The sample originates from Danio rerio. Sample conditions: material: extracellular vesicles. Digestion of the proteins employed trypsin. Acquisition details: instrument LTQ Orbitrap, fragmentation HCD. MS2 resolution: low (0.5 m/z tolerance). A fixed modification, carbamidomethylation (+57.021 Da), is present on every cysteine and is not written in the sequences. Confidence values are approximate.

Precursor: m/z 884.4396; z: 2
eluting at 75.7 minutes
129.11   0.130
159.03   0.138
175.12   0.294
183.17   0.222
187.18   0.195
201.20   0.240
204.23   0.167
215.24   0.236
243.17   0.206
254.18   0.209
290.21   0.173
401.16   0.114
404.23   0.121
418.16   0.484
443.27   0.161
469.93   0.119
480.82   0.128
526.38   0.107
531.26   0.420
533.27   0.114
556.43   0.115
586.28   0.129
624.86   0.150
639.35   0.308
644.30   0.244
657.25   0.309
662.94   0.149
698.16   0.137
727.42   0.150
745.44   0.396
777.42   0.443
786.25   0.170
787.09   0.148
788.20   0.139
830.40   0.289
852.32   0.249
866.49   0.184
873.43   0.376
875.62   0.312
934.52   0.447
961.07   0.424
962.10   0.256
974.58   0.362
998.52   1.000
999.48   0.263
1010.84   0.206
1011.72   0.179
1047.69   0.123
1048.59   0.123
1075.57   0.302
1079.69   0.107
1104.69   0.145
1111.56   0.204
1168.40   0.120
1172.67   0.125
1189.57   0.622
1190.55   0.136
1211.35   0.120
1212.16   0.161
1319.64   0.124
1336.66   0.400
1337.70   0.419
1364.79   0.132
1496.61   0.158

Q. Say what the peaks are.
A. [(175.12, "y1"), (290.21, "y2"), (418.16, "y3"), (531.26, "y4"), (644.30, "y5"), (745.44, "y6"), (873.43, "y7"), (974.58, "y8"), (1075.57, "y9"), (1189.57, "y10"), (1336.66, "y11"), (1496.61, "y12"), (201.20, "b2"), (401.16, "y3-NH3"), (727.42, "y6-H2O"), (586.28, "y10-H2O 2+"), (1319.64, "y11-NH3"), (183.17, "b2-H2O"), (254.18, "b3-H2O"), (404.23, "a4"), (875.62, "parent-H2O 2+"), (1190.55, "y10 isotope"), (1337.70, "y11 isotope")]

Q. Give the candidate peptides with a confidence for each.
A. {"LSACFNTTQTLIQDR": 0.99}

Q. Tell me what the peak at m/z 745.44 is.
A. That peak, m/z 745.44, is y6: the last 6 residues (TLIQDR), charge 1+.

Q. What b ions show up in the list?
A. b2.